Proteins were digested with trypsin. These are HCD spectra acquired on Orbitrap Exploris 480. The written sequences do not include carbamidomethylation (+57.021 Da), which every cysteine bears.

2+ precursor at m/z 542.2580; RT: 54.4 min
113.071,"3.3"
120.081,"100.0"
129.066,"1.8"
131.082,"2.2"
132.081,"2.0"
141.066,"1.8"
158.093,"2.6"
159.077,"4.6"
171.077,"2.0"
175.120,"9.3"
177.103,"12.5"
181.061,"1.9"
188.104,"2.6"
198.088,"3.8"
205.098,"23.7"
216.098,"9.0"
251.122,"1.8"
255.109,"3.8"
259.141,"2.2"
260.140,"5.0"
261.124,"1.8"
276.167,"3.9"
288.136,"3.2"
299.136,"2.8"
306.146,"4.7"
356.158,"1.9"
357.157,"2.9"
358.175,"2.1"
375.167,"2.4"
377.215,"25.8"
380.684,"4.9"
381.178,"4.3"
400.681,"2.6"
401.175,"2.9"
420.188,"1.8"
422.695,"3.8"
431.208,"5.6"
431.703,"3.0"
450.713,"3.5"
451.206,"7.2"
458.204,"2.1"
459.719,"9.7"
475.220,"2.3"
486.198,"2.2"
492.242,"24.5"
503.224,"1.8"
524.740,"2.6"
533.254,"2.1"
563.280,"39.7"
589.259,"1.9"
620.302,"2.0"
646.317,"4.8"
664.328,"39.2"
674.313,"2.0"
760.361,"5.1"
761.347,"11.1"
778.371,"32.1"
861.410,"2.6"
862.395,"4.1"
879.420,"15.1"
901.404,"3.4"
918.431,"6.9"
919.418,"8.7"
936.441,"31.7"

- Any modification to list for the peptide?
  No, nothing to report.

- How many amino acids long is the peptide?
  Number of residues: 10.

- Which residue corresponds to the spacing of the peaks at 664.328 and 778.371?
  Delta = 114.043; match: asparagine (N) (residue mass 114.043).

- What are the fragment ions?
  imm F = 120.08, y5 = 563.28, y6 = 664.33, y7 = 778.37, y9 = 936.44, y3 = 377.22, y4 = 492.24, b2 = 205.10, y8 = 879.42, a2 = 177.10, y7-NH3 = 761.35, y9-H2O^2 = 459.72, y1 = 175.12, int(TN) = 216.10, y9-NH3 = 919.42, y9-H2O = 918.43, y8-H2O^2 = 431.21, y7-H2O = 760.36, y7-H2O^2 = 380.68, y6-H2O = 646.32, b3 = 306.15, int(GT) = 159.08, y7-NH3^2 = 381.18, y8-NH3 = 862.40, y2 = 276.17, int(TN-H2O) = 198.09, b3-H2O = 288.14, y8-NH3^2 = 431.70, int(TN-CO) = 188.10, y8-H2O = 861.41, y1-NH3 = 158.09, y4-NH3 = 475.22, y2-NH3 = 259.14, int(GT-CO) = 131.08, precursor-H2O^2 = 533.25, int(GT-H2O) = 141.07, b5-H2O = 503.22, b4 = 420.19

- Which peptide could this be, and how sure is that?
  FGTNTADTTR
Confidence: firm
Close rivals: -

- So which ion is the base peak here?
  The ion at m/z 120.081 is imm F, corresponding to the immonium ion of phenylalanine.